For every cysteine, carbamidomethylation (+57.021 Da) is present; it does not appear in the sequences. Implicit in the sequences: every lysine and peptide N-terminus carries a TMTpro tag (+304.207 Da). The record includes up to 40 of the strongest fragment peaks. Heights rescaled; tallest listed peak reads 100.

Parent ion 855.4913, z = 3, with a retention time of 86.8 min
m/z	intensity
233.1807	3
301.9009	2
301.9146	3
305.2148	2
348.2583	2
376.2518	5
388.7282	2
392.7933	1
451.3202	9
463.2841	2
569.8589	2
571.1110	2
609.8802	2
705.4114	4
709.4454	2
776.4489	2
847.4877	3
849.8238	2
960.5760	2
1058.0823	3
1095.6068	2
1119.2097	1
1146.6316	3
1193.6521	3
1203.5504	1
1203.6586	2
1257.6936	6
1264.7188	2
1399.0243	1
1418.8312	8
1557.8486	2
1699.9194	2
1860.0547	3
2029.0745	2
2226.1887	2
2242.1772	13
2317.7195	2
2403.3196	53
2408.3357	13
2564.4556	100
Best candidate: ASLEAAIADAEQRGELAIK - 0.99
Molecular formula: C99[13C]14H192N26[15N]4O36; Monoisotopic mass: 2563.4467 Da; Precursor mass error: +2.1 ppm; Explained intensity: 54%; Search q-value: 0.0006; Neutral mass: 2563.452 Da
Fragment matches: 305.2148 (cleaved tag); 348.2583 (a_1); 376.2518 (b_1); 451.3202 (y_1); 463.2841 (b_2); 609.8802 (y_8²⁺); 705.4114 (b_4); 776.4489 (b_5); 847.4877 (b_6); 849.8238 (p-NH3³⁺); 960.5760 (b_7); 1146.6316 (b_9); 1418.8312 (y_10); 1860.0547 (y_15); 2564.4556 (p)

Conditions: Digestion: trypsin. Tandem mass spectra were obtained on Q Exactive HF-X.